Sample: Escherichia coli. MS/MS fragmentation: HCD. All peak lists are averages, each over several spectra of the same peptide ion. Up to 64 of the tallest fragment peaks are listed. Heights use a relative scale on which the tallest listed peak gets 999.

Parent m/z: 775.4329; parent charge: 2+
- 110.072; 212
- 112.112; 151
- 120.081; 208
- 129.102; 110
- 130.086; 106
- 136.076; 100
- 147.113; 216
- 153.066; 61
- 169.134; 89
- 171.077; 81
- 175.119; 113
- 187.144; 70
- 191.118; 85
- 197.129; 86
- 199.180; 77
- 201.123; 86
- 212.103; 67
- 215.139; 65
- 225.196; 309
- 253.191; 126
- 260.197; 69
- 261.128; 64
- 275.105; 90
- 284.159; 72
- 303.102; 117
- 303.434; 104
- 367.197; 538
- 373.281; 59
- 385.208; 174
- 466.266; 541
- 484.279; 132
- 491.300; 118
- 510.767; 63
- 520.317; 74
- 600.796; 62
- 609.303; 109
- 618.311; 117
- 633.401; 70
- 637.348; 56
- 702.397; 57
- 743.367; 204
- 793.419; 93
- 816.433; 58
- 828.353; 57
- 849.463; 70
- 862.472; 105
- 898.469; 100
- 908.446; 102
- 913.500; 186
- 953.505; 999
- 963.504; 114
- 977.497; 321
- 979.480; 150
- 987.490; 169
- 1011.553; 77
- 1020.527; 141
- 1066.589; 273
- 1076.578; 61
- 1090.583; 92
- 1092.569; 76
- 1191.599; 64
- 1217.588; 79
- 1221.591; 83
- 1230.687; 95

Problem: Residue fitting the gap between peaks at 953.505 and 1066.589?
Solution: The gap is 113.084, which matches leucine or isoleucine (L/I), residue mass 113.084.

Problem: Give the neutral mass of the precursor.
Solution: In daltons, 1548.851, from (m/z − 1.00728) × 2.

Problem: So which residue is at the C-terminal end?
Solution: Arginine (R)

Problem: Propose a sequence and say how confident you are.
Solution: [Acetyl]-AGITVLPIPGDELGR
Chance of being right: 0.99

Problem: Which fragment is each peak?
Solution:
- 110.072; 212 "unassigned"
- 112.112; 151 "unassigned"
- 120.081; 208 "unassigned"
- 129.102; 110 "unassigned"
- 130.086; 106 "unassigned"
- 136.076; 100 "unassigned"
- 147.113; 216 "unassigned"
- 153.066; 61 "b2-H2O"
- 169.134; 89 "unassigned"
- 171.077; 81 "b2"
- 175.119; 113 "y1"
- 187.144; 70 "unassigned"
- 191.118; 85 "unassigned"
- 197.129; 86 "unassigned"
- 199.180; 77 "unassigned"
- 201.123; 86 "unassigned"
- 212.103; 67 "unassigned"
- 215.139; 65 "unassigned"
- 225.196; 309 "unassigned"
- 253.191; 126 "unassigned"
- 260.197; 69 "unassigned"
- 261.128; 64 "unassigned"
- 275.105; 90 "unassigned"
- 284.159; 72 "b3"
- 303.102; 117 "unassigned"
- 303.434; 104 "unassigned"
- 367.197; 538 "b4-H2O"
- 373.281; 59 "unassigned"
- 385.208; 174 "b4"
- 466.266; 541 "b5-H2O"
- 484.279; 132 "b5"
- 491.300; 118 "unassigned"
- 510.767; 63 "unassigned"
- 520.317; 74 "unassigned"
- 600.796; 62 "unassigned"
- 609.303; 109 "unassigned"
- 618.311; 117 "unassigned"
- 633.401; 70 "unassigned"
- 637.348; 56 "unassigned"
- 702.397; 57 "unassigned"
- 743.367; 204 "y7"
- 793.419; 93 "unassigned"
- 816.433; 58 "unassigned"
- 828.353; 57 "unassigned"
- 849.463; 70 "unassigned"
- 862.472; 105 "unassigned"
- 898.469; 100 "unassigned"
- 908.446; 102 "unassigned"
- 913.500; 186 "unassigned"
- 953.505; 999 "y9"
- 963.504; 114 "unassigned"
- 977.497; 321 "unassigned"
- 979.480; 150 "unassigned"
- 987.490; 169 "unassigned"
- 1011.553; 77 "unassigned"
- 1020.527; 141 "unassigned"
- 1066.589; 273 "y10"
- 1076.578; 61 "unassigned"
- 1090.583; 92 "unassigned"
- 1092.569; 76 "unassigned"
- 1191.599; 64 "unassigned"
- 1217.588; 79 "unassigned"
- 1221.591; 83 "unassigned"
- 1230.687; 95 "unassigned"

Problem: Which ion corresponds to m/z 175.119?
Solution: At m/z 175.119 the ion is y1, which denotes the last residue (R), charge 1+.

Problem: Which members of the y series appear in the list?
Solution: y1, y7, y9 and y10.

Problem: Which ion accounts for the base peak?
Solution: The m/z 953.505 peak is y9, meaning the last 9 residues (PIPGDELGR), charge 1+.